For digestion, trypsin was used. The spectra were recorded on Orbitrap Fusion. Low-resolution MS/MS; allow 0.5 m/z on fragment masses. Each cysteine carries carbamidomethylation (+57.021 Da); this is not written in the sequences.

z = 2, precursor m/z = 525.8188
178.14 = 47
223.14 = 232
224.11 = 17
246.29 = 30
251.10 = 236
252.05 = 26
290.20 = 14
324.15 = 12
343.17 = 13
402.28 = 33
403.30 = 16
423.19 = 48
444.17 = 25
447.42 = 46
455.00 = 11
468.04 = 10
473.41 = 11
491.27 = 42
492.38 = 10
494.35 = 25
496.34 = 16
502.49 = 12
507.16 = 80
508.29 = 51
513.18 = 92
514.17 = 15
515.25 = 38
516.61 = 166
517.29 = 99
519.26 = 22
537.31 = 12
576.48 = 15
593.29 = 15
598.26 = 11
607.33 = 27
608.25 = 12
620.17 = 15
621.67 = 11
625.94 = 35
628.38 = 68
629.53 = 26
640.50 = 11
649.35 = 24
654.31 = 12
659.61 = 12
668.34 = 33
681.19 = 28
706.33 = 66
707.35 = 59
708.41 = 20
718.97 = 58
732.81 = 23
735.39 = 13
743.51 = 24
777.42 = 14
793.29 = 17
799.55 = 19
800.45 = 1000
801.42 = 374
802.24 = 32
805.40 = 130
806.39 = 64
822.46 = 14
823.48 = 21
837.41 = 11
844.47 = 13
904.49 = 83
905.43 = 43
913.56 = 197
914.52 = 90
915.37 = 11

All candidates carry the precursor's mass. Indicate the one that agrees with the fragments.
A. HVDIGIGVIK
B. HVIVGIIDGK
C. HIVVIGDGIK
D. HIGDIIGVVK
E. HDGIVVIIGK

D, sequence HIGDIIGVVK. A count of matched b and y ions gives 2 for A, 3 for B, 4 for C, 14 for D and 5 for E.

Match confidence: 0.99
Labelled peaks: 800.45: y8 | 801.42: y8 isotope | 251.10: b2 | 223.14: a2 | 913.56: y9 | 516.61: parent-H2O(2+) | 805.40: b8 | 914.52: y9 isotope | 904.49: b9 | 628.38: y6 | 706.33: b7 | 806.39: b8 isotope | 423.19: b4 | 905.43: b9 isotope | 515.25: y5 | 402.28: y4 | 629.53: y6 isotope | 649.35: b6 | 743.51: y7